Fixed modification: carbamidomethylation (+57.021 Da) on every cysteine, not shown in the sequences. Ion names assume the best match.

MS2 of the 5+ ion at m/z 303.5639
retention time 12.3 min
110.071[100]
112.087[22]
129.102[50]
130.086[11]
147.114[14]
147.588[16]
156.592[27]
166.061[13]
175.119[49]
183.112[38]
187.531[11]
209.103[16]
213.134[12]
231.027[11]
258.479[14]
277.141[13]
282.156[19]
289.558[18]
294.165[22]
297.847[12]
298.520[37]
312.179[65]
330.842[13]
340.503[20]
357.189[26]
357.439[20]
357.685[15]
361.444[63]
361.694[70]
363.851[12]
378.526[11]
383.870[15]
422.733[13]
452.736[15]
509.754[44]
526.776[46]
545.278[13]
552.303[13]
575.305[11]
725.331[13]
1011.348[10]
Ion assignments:
y1: 175.119
y2: 312.179
y2 2+: 156.592
y3 2+: 213.134
y8 2+: 526.776
y9 2+: 575.305
y9 3+: 383.870
b2: 209.103
b7 2+: 422.733
b7 3+: 282.156
b9 2+: 545.278
b9 3+: 363.851
imm(H): 110.071
imm(R-NH3): 112.087
Assignment: AHRPPREMNIHR
Confidence in the match: 0.99
Mods: none
Molecular formula: C63H104N26O16S
Theoretical neutral mass: 1512.7844 Da
Intensity explained: 41%
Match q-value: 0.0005
Neutral mass: 1512.783 Da
Stretches of unproven order: A1-H2, P5-E7, M8-N9

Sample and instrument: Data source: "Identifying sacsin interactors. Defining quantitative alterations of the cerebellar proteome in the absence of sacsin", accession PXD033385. The study covers Homo sapiens and Mus musculus. Sample details: strain: C57BL/6; material: cerebellum; genotype: wild type; extract: whole tissue lysate (8 M urea); method: Orbitrap Exploris 480. The enzyme used for digestion was trypsin. Fragmentation was carried out by HCD.